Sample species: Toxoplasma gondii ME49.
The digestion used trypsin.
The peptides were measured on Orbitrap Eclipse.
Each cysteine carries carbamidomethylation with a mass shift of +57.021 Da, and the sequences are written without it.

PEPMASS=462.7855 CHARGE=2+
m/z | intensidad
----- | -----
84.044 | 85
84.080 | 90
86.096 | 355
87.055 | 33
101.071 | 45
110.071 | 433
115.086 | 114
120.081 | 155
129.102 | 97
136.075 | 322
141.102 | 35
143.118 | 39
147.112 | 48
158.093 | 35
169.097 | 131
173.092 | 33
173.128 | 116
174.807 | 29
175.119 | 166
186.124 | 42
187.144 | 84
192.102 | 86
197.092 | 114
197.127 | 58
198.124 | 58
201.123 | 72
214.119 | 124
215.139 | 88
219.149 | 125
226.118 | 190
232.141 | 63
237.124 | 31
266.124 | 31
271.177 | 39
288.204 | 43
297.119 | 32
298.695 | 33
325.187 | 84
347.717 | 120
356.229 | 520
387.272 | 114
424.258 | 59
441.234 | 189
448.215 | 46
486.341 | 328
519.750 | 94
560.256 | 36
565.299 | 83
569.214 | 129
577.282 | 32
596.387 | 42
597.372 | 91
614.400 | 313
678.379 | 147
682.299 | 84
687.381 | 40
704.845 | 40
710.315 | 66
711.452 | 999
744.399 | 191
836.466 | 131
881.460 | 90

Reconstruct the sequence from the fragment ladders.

In neutral form, the 2+ precursor at m/z 462.7855 has a mass of 923.556 Da.

The y-ion series, read from the C-terminus, with a start of 19.018 (water plus a proton):
y1 175.119: +156.101 = R
y2 288.204: +113.085 = L/I
y3 387.272: +99.068 = V
y4 486.341: +99.069 = V
y5 614.400: +128.059 = Q
y6 711.452: +97.052 = P
From: last y ion; to: whole peptide (MH+); difference: 213.11 = a mass that would fit G + R, or N + V

So far the sequence reads <213.11>PQVVLR, with masses in place of the unread parts. Mass does not tell L from I, so L stands for either.

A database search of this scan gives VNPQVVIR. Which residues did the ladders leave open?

213.11: VN, 213.111 by calculation
The peptide's calculated mass is 923.555 Da.

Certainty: confident
Peak labels: y6 711.452; y6²⁺ 356.229; imm(L/I) 86.096; y4 486.341; y5 614.400; int PQ 226.118; y1 175.119; b2 214.119; y6-NH3²⁺ 347.717; y3 387.272; b2-NH3 197.092; y5-NH3 597.372; imm(Q-NH3) 84.044; int PQV 325.187; int PQVV 424.258; int PQ-CO 198.124; imm(Q) 101.071; y2 288.204; a2 186.124; y2-NH3 271.177; y1-NH3 158.093; imm(N) 87.055